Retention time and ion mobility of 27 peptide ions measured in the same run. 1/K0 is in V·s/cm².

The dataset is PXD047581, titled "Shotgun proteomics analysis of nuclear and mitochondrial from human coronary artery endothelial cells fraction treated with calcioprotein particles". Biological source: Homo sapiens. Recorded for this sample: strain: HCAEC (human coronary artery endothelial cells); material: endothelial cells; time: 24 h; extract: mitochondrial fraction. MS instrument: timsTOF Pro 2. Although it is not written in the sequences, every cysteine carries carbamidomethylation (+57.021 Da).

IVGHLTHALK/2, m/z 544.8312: 9.4 min, 1/K0 0.914
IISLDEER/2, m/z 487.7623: 17.7 min, 1/K0 0.843
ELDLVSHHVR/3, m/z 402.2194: 12.8 min, 1/K0 0.718
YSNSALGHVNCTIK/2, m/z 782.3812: 14.5 min, 1/K0 1.012
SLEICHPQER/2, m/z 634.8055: 10.9 min, 1/K0 0.921
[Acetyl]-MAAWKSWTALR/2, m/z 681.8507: 28.9 min, 1/K0 0.964
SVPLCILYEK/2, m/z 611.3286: 34.8 min, 1/K0 0.905
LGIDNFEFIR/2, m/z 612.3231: 43.7 min, 1/K0 0.920
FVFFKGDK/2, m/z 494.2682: 20.7 min, 1/K0 0.852
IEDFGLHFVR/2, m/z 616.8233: 32.6 min, 1/K0 0.939
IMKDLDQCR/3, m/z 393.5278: 9.6 min, 1/K0 0.754
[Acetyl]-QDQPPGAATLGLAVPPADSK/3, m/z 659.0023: 47.5 min, 1/K0 0.854
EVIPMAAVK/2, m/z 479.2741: 23.8 min, 1/K0 0.798
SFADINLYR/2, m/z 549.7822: 30.8 min, 1/K0 0.866
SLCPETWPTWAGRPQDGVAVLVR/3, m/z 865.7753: 44.1 min, 1/K0 0.975
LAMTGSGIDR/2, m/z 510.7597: 15.1 min, 1/K0 0.830
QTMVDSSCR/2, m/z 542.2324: 8.3 min, 1/K0 0.845
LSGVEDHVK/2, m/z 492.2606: 8.5 min, 1/K0 0.836
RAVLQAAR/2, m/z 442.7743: 7.6 min, 1/K0 0.792
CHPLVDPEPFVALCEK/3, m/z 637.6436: 36.6 min, 1/K0 0.833
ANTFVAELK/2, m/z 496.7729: 22.0 min, 1/K0 0.828
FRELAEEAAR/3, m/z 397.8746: 11.5 min, 1/K0 0.712
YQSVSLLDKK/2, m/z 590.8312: 14.9 min, 1/K0 0.903
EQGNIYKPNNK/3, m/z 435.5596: 7.6 min, 1/K0 0.776
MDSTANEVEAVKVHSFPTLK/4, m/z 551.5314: 28.9 min, 1/K0 0.805
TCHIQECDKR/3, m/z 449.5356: 6.8 min, 1/K0 0.737
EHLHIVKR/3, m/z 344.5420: 7.1 min, 1/K0 0.694